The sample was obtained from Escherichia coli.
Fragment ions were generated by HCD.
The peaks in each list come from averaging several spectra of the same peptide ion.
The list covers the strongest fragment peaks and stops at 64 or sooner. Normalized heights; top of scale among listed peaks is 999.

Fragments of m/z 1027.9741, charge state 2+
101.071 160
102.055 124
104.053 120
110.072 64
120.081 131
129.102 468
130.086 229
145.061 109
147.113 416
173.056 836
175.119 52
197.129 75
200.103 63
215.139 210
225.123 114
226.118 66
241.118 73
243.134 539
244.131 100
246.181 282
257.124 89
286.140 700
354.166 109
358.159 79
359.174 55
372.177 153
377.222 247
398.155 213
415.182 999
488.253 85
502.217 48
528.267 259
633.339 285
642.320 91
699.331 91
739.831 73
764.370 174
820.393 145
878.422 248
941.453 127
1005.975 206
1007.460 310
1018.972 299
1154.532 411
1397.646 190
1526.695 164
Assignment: EIE[Carboxy]LEDKFENMGAQMVK
Confidence: probable
Other candidates: EIELE[Carboxy]DKFENMGAQMVK - unlikely; E[Carboxy]IELEDKFENMGAQMVK - unlikely
Bonds covered: 11 of 16 | Protein match: Chaperonin GroEL (groEL, P0A6F5) | Residues: 59-75 | Protein's organism: Escherichia coli | Residues the ladder does not order: E1-I2, D6-K7, N10-M11, G12-Q14
Matched peaks, taking the likeliest candidate: Imm-Q 101.071, a(1) 102.055, Imm-M 104.053, Imm-F 120.081, y(1)-H2O 129.102, y(1)-NH3 130.086, y(1) 147.113, AQ internal 200.103, a(2) 215.139, b(2)-H2O 225.123, b(2) 243.134, DK internal 244.131, y(2) 246.181, GAQ internal 257.124, LED internal 358.159, QMV internal 359.174, y(3) 377.222, b(3)-H2O 398.155, y(4)-NH3 488.253, y(6) 633.339, y(12)^2+ 699.331, y(14)^2+ 820.393, y(8) 878.422, y(9) 1007.460, parent-H2O^2+ 1018.972, y(10) 1154.532, y(12) 1397.646, y(13) 1526.695